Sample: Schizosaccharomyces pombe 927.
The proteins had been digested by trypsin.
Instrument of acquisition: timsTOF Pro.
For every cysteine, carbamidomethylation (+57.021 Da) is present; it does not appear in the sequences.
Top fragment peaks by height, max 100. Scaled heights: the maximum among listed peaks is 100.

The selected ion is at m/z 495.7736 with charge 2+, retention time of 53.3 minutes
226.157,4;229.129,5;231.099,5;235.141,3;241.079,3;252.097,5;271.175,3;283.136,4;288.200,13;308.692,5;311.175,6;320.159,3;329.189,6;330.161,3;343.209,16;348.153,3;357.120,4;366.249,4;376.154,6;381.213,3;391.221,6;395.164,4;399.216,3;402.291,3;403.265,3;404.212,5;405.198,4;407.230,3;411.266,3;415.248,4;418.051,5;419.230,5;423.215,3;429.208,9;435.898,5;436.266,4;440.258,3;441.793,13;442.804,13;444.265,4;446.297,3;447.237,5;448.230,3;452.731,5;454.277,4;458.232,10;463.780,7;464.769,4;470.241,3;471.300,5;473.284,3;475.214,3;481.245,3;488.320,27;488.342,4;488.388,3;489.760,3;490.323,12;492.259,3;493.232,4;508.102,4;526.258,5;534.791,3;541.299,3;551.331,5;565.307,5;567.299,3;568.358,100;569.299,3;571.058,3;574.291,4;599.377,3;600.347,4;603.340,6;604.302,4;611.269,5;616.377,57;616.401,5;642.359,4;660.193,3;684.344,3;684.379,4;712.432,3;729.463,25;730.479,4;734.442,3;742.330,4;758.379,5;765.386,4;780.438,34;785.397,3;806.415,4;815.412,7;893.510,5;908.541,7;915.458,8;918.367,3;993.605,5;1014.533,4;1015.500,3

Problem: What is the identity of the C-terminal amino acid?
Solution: R = arginine.

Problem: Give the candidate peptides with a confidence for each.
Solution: GGM(ox)LQSIIR
Assignment confidence: fairly high, 95%

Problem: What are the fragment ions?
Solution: 271.175 -> y2-NH3+; 288.200 -> y2+; 308.692 -> y5++; 488.320 -> y4+; 526.258 -> b6-CH4SO+; 616.377 -> y5+; 712.432 -> y6-NH3+; 729.463 -> y6+

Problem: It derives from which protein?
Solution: ABC1 family protein MCP2 homolog (SPBC15C4.02, O60111), residues 452 to 460.

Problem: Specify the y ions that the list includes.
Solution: y2, y4, y5 and y6.

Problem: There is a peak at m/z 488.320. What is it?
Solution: The annotation at m/z 488.320 is y4+, which stands for the last 4 residues (SIIR), charge 1+.

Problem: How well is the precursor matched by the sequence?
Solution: The error is -0.2 ppm relative to the theoretical m/z of 495.7737.